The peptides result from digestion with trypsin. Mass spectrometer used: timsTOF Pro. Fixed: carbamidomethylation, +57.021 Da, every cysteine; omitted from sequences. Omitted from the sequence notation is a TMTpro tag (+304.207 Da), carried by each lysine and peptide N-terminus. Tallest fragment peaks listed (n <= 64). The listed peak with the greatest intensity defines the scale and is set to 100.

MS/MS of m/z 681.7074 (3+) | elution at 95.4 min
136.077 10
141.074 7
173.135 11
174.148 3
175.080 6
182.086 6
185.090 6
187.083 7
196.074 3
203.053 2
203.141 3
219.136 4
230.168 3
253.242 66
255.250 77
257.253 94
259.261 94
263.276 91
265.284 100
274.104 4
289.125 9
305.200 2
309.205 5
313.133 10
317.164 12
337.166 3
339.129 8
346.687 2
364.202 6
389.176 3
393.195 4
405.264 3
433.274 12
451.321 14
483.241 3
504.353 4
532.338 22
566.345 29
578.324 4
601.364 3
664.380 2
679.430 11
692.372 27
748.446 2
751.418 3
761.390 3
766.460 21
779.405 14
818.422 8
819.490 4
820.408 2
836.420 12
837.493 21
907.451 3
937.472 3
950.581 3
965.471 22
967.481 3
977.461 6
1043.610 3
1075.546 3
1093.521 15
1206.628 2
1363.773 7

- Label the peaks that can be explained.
  y1: 451.32
y2: 566.35
y3: 679.43
y4: 766.46
y5: 837.49
y6: 950.58
b1: 433.27
b2: 532.34
b3: 692.37
b4: 779.41
b5: 836.42
b6: 965.47
b7: 1093.52
b8: 1206.63
y4-H2O: 748.45
y5-H2O: 819.49
b4-H2O: 761.39
b5-H2O: 818.42
a2: 504.35
a3: 664.38
a6: 937.47
int SGE: 274.10

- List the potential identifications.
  {"QVCSGEQLASLDK": "99%"}